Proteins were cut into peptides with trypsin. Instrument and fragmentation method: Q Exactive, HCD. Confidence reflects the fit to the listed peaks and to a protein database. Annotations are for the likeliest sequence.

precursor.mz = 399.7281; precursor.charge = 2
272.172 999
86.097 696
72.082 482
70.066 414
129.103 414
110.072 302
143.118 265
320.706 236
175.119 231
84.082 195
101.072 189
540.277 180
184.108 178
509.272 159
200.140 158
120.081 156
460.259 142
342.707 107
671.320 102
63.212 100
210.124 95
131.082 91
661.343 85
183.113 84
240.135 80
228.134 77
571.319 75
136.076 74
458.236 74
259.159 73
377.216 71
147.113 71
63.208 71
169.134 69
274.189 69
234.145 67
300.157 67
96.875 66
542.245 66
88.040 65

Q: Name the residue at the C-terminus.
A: Arginine, written R.

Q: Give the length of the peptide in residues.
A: Number of residues: 7.

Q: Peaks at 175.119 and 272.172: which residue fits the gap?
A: Delta = 97.053; match: proline (P) (residue mass 97.053).

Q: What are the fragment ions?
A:
y1: 175.119
y2: 272.172
y4: 458.236
y5: 571.319
b2: 228.134
b2-H2O: 210.124
b5-H2O: 509.272
a1: 101.072
a2: 200.140
internal IAD: 300.157
immonium P: 70.066
immonium V: 72.082
immonium L/I: 86.097
immonium D: 88.040

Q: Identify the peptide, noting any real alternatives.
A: {"QVIADPR": 0.90}

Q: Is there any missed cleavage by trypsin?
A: No missed cleavages.